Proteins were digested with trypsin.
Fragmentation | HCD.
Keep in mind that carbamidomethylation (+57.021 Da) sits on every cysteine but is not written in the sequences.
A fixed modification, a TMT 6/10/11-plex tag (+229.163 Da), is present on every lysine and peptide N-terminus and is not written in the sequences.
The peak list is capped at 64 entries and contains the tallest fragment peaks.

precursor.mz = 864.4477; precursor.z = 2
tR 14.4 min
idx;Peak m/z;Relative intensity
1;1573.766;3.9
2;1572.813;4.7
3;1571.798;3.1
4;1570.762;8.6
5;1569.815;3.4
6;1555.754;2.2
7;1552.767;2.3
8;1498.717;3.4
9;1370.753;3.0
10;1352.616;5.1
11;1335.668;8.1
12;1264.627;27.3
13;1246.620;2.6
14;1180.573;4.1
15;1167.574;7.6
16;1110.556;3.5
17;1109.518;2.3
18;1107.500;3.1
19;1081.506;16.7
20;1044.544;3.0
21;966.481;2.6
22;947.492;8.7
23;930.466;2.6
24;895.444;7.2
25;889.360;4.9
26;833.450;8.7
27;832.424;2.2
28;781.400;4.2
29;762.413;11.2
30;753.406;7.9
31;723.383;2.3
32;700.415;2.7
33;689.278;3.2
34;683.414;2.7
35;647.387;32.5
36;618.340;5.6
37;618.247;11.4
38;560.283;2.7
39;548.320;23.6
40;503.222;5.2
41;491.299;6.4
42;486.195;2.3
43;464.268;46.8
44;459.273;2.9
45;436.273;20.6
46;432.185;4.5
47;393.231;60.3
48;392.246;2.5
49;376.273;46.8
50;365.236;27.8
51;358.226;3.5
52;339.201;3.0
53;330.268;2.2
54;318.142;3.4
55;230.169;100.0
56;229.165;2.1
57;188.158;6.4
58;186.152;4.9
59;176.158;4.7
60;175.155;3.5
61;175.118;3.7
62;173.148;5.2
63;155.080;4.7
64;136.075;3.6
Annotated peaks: immonium Y = 136.075 | int PG = 155.080 | tag ion = 230.169 | int PGY = 318.142 | a1 = 365.236 | y1 = 376.273 | b1 = 393.231 | int PGYN = 432.185 | a2 = 436.273 | b2 = 464.268 | y2 = 491.299 | int PGYNA = 503.222 | y3 = 548.320 | int PGYNAD = 618.247 | b4 = 618.340 | y4 = 647.387 | a5 = 753.406 | y5 = 762.413 | b5 = 781.400 | y6 = 833.450 | b6 = 895.444 | y7-NH3 = 930.466 | y7 = 947.492 | b7 = 966.481 | b8 = 1081.506 | y8 = 1110.556 | y9 = 1167.574 | b9 = 1180.573 | y10-H2O = 1246.620 | y10 = 1264.627 | y11 = 1335.668 | b11 = 1352.616
Likeliest peptide: YAPGYNADVGDK
Confidence: near certain, 99%
Molecular formula: C72[13C]8H120N16[15N]2O24
Matched intensity: 83%
Backbone bonds with an ion: 11 of 11
Measured neutral mass: 1726.881 Da
Order not fixed by the main ion series: none